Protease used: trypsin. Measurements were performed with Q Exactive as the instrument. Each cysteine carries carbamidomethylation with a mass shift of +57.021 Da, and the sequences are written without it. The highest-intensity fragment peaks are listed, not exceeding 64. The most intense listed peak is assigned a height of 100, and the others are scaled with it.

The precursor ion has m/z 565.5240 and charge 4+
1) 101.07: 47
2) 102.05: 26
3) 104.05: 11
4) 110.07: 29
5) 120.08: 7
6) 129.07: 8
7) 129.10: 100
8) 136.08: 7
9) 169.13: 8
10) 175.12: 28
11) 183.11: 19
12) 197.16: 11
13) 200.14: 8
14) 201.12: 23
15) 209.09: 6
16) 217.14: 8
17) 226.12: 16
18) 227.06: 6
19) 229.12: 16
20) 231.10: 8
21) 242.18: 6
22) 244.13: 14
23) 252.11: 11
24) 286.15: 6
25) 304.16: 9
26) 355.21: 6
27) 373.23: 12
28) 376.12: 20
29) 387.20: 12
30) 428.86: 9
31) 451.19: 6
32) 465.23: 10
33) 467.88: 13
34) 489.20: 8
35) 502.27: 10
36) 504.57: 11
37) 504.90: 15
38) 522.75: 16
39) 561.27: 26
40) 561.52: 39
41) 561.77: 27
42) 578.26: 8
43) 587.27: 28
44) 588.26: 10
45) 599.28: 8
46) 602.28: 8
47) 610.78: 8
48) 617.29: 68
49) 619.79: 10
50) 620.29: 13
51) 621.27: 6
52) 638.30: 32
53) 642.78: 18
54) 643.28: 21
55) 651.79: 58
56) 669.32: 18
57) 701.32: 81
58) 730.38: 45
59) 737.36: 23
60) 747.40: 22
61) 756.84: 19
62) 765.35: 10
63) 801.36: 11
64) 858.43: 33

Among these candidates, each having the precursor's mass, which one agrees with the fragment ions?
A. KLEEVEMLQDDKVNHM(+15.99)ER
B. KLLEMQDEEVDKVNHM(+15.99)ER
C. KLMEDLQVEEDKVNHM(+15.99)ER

The answer is C. Per candidate, the matched b and y ions number 9 for A, 11 for B and 18 for C.

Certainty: 0.99
Assigned peaks: 101.07 immonium Q | 102.05 immonium E | 104.05 immonium M | 110.07 immonium H | 175.12 y1 | 201.12 internal-DL-CO | 229.12 internal-DL | 242.18 b2 | 244.13 internal-DK | 252.11 internal-NH | 286.15 y2-H2O | 304.16 y2 | 355.21 b3-H2O | 373.23 b3 | 376.12 internal-MED | 387.20 y3-CH4SO | 451.19 y3 | 465.23 y7 2+ | 467.88 y11 3+ | 489.20 internal-LMED | 502.27 b4 | 522.75 y8 2+ | 561.27 prec-NH3 4+ | 561.52 prec-NH3 4+ isotope | 561.77 prec-NH3 4+ 2nd isotope | 578.26 y9-H2O 2+ | 587.27 y9 2+ | 588.26 y4 | 599.28 b5-H2O | 617.29 b5 | 619.79 y10-CH4SO 2+ | 620.29 y10-CH4SO 2+ isotope | 638.30 y5-CH4SO | 642.78 y10-H2O 2+ | 643.28 y10-H2O 2+ isotope | 651.79 y10 2+ | 669.32 y11-CH4SO 2+ | 701.32 y11 2+ | 730.38 b6 | 737.36 y6-CH4SO | 756.84 y12-NH3 2+ | 765.35 y12 2+ | 801.36 y6 | 858.43 b7